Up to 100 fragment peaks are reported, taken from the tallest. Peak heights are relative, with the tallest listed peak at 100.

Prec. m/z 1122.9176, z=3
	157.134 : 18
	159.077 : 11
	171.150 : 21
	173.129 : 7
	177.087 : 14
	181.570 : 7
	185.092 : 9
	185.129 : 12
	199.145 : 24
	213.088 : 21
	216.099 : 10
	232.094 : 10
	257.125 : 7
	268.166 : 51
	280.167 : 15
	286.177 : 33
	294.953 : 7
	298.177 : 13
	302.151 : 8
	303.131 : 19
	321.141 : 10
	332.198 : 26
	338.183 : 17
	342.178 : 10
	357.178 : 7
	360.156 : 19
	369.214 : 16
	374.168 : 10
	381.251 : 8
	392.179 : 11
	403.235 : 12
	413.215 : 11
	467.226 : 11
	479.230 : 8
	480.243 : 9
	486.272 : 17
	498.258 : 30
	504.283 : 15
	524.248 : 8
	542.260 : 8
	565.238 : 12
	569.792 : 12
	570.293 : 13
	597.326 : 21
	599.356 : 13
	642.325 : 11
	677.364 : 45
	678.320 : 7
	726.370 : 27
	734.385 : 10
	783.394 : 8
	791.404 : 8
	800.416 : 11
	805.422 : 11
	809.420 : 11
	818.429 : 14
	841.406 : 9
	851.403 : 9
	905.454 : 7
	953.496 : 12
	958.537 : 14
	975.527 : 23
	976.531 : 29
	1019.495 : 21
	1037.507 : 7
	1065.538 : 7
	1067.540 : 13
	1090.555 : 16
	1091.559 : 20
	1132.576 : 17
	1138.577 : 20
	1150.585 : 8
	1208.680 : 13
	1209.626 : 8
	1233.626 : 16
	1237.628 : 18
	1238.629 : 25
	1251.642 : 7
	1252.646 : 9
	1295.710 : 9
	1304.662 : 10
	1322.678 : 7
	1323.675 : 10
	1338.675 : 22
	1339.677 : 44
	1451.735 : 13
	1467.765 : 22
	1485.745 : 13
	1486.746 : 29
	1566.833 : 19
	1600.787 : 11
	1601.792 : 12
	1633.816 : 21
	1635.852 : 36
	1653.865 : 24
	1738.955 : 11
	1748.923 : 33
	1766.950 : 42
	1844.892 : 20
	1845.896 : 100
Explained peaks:
157.134 a2
159.077 y2-H2O
177.087 y2
185.129 b2
216.099 y3-H2O
232.094 int. SGS
257.125 int. NAA
268.166 int. ATI-H2O
280.167 int. SIP-H2O
286.177 int. ATI
298.177 int. SIP
303.131 y4-H2O
321.141 y4
332.198 b3
338.183 int. IHS
342.178 int. INN
357.178 int. EGK[Acetyl]
369.214 int. PSLA
374.168 y5-H2O
392.179 y5
403.235 b4
413.215 int. GK[Acetyl]NA
486.272 b5-H2O
498.258 int. PSLAE
504.283 b5
597.326 int. PSLAEV
599.356 b6-H2O
734.385 b14^2+
818.429 b16-H2O^2+
958.537 b9
1208.680 b11
1252.646 y26-H2O^2+
1295.710 b12
1467.765 b14
1566.833 b15
1600.787 y17
1601.792 y17 iso1
1635.852 b16-H2O
1653.865 b16
1738.955 a17
1748.923 b17-H2O
1766.950 b17
Call: AIFATINNIIHSGDVSIPSLAEVEGK[Acetyl]NAAASGSA [90%]
PTMs: acetylation on K26
Formula: C146H236N40O51
Calculated mass: 3365.7103 Da
Error: +6.1 ppm
Explained intensity: 43%
Source protein: 2-isopropylmalate synthase (LEU4, P06208)
Species: Saccharomyces cerevisiae
Measured neutral mass: 3365.731 Da
Stretches of unproven order: A1-I2, I6-I9, I10-H11, G13-D14, P18-A29, S31-G32, S33-A34

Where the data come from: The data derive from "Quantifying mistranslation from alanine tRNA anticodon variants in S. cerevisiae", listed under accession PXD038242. Source species: Saccharomyces cerevisiae. Digestion enzyme: trypsin. Fragment spectra were generated by HCD and measured on Orbitrap Eclipse.